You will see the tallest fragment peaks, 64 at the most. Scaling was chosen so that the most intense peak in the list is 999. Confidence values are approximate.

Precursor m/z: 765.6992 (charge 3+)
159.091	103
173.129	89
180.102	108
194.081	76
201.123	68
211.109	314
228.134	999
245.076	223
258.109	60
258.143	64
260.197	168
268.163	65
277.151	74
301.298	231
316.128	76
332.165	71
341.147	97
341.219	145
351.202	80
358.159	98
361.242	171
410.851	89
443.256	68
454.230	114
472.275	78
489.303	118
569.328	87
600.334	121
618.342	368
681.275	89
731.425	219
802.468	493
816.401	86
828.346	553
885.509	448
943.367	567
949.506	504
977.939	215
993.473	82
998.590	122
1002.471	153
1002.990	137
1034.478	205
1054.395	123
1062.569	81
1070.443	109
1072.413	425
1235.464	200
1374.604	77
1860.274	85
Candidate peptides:
1) VQLSNDFDEYIM[Oxidation]AIEQTIK + a sodium ion in place of a proton (+21.982 Da) (site open) (very likely, 90%)
Neutral mass: 2294.076 Da
What each peak is: 228.134 -> b(2), 949.506 -> y(8), 802.468 -> y(7), 885.509 -> y(8)-CH4SO, 618.342 -> y(5), 211.109 -> b(2)-NH3, 245.076 -> internal DE, 731.425 -> y(6), 977.939 -> y(16)++, 1034.478 -> y(17)++, 361.242 -> y(3), 260.197 -> y(2), 341.219 -> b(3), 998.590 -> y(9)-CH4SO, 600.334 -> y(5)-H2O, 489.303 -> y(4), 1070.443 -> b(9), 173.129 -> internal LS-CO, 1062.569 -> y(9), 472.275 -> y(4)-NH3, 332.165 -> internal IM[Oxidation]A, 201.123 -> internal LS, 258.109 -> internal EQ

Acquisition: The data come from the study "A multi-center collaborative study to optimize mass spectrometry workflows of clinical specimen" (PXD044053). Organism of origin: Homo sapiens. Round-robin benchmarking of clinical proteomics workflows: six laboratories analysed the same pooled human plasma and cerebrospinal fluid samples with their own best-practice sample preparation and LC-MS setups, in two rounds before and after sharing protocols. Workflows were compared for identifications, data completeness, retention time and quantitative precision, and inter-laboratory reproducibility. Protease used: trypsin. Fragmentation = HCD.